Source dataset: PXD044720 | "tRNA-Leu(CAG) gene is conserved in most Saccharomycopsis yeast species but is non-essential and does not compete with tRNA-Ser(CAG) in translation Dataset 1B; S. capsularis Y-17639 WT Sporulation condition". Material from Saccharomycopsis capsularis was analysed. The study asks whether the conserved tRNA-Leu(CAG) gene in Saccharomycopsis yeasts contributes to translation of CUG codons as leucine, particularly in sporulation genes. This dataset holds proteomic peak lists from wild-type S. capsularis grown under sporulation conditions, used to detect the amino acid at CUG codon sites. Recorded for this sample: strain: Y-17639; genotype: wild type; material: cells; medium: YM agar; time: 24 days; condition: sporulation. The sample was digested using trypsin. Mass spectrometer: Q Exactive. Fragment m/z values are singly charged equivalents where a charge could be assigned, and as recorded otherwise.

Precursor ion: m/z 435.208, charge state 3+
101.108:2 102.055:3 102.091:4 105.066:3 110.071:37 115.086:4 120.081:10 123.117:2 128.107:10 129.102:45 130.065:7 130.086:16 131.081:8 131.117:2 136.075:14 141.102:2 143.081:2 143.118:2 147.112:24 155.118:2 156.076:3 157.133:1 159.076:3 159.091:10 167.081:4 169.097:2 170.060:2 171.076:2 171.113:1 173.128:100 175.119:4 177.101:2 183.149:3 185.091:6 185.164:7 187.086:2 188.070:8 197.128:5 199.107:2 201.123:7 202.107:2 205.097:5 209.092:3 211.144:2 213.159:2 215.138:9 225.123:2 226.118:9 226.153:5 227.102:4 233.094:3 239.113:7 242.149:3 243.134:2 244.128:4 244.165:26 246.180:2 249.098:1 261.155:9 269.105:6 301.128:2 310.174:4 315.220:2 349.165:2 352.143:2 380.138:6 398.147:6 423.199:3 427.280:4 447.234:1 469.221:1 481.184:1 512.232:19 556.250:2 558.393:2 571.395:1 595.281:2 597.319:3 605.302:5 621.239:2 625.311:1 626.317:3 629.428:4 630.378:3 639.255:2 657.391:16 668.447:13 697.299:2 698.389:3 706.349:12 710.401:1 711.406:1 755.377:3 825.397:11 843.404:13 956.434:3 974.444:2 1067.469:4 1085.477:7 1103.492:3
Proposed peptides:
  SIEMHTGTWNK (prob. 99%)
Mods: none | Molecular formula: C56H86N16O18S | Monoisotopic mass: 1302.6027 Da | Share of listed intensity explained: 55% | Bond coverage: 8 of 10 | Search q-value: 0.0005 | From protein: 2-oxoglutarate reductase (DASC09_017610, A0AAV5QID5) | Residues: 176-186 | Neutral mass: 1302.602 Da
Fragment ions:
m/z 101.108: Imm-K
m/z 102.055: Imm-E
m/z 110.071: Imm-H
m/z 129.102: y1-H2O
m/z 130.086: y1-NH3
m/z 131.081: y2++
m/z 147.112: y1
m/z 159.076: internal-TG
m/z 159.091: Imm-W
m/z 173.128: a2
m/z 201.123: b2
m/z 215.138: internal-IE-CO
m/z 225.123: internal-IE-H2O
m/z 239.113: internal-HT
m/z 243.134: internal-IE
m/z 244.128: y2-NH3
m/z 261.155: y2
m/z 269.105: internal-MH
m/z 301.128: internal-WN
m/z 380.138: internal-EMH-H2O
m/z 398.147: internal-EMH
m/z 447.234: y3
m/z 605.302: y5
m/z 706.349: y6
m/z 825.397: y7-H2O
m/z 843.404: y7
m/z 956.434: y8-H2O
m/z 974.444: y8
m/z 1085.477: y9-H2O
m/z 1103.492: y9